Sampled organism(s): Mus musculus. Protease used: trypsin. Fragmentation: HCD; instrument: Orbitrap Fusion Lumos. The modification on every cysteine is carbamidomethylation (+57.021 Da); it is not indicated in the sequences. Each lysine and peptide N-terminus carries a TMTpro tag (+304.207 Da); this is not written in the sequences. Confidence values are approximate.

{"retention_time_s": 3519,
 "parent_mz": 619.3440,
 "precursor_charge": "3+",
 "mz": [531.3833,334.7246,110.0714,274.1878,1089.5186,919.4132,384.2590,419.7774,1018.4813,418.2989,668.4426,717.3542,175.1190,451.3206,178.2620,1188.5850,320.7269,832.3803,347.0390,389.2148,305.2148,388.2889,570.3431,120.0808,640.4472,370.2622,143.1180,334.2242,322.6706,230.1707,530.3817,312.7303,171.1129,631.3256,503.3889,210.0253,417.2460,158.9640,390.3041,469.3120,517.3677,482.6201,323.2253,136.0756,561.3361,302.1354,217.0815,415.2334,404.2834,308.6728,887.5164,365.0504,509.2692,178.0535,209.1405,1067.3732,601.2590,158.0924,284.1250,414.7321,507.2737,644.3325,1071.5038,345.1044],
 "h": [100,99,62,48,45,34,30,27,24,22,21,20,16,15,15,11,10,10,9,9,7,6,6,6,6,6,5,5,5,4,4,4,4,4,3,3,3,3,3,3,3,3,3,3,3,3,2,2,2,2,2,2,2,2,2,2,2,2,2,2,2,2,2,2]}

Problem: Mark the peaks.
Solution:
175.1190: y(1) +R
274.1878: y(2) +V
389.2148: y(3) +D
717.3542: y(6) +VND
832.3803: y(7) +D
919.4132: y(8) +S
1018.4813: y(9) +V
1089.5186: y(10) +A
1188.5850: y(11) +V
418.2989: b(1) +L
531.3833: b(2) +L
668.4426: b(3) +H
334.7246: b(3)^2
384.2590: b(4)^2 +V
419.7774: b(5)^2 +A
469.3120: b(6)^2 +V
570.3431: b(8)^2 +SD
158.0924: y(1)-NH3
601.2590: y(5)-NH3
1071.5038: y(10)-H2O
561.3361: b(8)-H2O^2
390.3041: a(1)
503.3889: a(2)
640.4472: a(3)
143.1180: internal-VA-CO
171.1129: internal-VA
284.1250: internal-VSD-H2O
302.1354: internal-VSD
345.1044: internal-NDD
110.0714: Imm-H
305.2148: intact tag

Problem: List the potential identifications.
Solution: LLHVAVSDVNDDVR 99%

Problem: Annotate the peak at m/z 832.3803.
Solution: That's y(7) at m/z 832.3803, in other words the last 7 residues (DVNDDVR), charge 1+.

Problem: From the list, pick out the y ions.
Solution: y1, y2, y3, y6, y7, y8, y9, y10 and y11.

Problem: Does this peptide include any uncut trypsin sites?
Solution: No.

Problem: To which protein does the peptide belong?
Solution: 26S proteasome non-ATPase regulatory subunit 1 (Psmd1, Q3TXS7), residues 602 to 615.